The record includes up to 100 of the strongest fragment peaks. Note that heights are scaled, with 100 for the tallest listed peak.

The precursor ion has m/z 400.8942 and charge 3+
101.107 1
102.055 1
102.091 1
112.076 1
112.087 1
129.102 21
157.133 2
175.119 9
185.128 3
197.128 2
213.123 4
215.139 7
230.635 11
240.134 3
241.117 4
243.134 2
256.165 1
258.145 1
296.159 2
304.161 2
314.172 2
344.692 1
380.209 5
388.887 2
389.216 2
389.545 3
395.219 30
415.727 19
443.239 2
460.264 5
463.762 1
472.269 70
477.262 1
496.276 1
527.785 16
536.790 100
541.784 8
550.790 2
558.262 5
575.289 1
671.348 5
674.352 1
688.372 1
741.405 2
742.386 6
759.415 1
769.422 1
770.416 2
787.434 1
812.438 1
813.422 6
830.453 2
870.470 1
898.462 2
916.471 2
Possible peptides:
1. KELAALDRER - high
Calculated monoisotopic mass: 1199.6622 Da; Protein: Small ribosomal subunit protein uS2 (rpsB, B2UPX6); Residues: 132-141; Neutral mass: 1199.661 Da; Residues whose order the peaks leave open: none
Annotated peaks: 175.119: y1, 304.161: y2, 460.264: y3, 230.635: y3++, 575.289: y4, 688.372: y5, 344.692: y5++, 759.415: y6, 380.209: y6++, 830.453: y7, 415.727: y7++, 472.269: y8++, 536.790: y9++, 258.145: b2, 443.239: y3-NH3, 558.262: y4-NH3, 671.348: y5-NH3, 742.386: y6-NH3, 812.438: y7-H2O, 813.422: y7-NH3, 527.785: y9-H2O++, 240.134: b2-H2O, 241.117: b2-NH3, 213.123: b4-NH3++, 496.276: b5-NH3, 101.107: a1, 395.219: p-NH3+++, 157.133: internal LA-CO, 185.128: internal LA, 215.139: internal EL-CO, 243.134: internal EL, 256.165: internal LAA, 296.159: internal ELA-H2O, 314.172: internal ELA, 102.055: immonium E, 112.087: immonium R-NH3

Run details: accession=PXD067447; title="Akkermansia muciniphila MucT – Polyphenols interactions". The sample analysed here came from Akkermansia muciniphila ATCC BAA-835. Sample details: strain: MucT (ATCC BAA-835); material: cells; medium: basal medium; treatment: vehicle control; time: 21 h. Digested with trypsin. The peptide ions were fragmented by HCD; the mass spectrometer was Orbitrap Exploris 480.